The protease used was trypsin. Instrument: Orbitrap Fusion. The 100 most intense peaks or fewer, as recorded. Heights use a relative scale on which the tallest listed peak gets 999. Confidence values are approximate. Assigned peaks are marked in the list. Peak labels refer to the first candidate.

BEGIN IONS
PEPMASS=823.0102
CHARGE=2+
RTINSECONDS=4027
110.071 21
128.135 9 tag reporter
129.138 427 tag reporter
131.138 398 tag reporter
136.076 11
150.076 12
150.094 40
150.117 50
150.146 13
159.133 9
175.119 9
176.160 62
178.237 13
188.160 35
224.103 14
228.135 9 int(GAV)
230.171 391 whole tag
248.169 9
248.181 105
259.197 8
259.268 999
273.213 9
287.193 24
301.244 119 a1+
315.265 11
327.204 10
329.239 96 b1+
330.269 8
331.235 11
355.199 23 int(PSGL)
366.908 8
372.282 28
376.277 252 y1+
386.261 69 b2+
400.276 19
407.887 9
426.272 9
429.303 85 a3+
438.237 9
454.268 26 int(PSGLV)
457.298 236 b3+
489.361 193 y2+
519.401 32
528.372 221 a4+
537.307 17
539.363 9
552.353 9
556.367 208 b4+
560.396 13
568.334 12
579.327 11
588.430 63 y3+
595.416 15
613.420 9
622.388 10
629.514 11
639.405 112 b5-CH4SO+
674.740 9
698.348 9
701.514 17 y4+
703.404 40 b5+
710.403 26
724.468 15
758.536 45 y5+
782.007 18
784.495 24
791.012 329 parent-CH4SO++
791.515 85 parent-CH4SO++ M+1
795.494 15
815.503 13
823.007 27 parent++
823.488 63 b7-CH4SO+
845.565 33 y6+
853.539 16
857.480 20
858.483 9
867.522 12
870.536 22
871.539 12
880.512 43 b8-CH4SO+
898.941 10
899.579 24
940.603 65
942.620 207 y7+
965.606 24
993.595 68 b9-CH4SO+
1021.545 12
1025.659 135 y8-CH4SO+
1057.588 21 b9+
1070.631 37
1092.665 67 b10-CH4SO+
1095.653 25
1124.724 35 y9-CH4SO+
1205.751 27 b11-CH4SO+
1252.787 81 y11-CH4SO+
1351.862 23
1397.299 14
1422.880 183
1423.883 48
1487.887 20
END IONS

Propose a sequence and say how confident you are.
#1 (+229.16)-VGAVM(+15.99)PSGLVIK(+229.16) (prob. 0.99)

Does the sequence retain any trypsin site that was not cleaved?
No.

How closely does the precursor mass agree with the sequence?
The calculated m/z is 823.0098, so the error is +0.5 ppm.

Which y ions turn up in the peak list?
y1, y2, y3, y4, y5, y6 and y7.

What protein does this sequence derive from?
Putative tRNA-binding protein YtpR (ytpR, O34943), residues 145 to 156.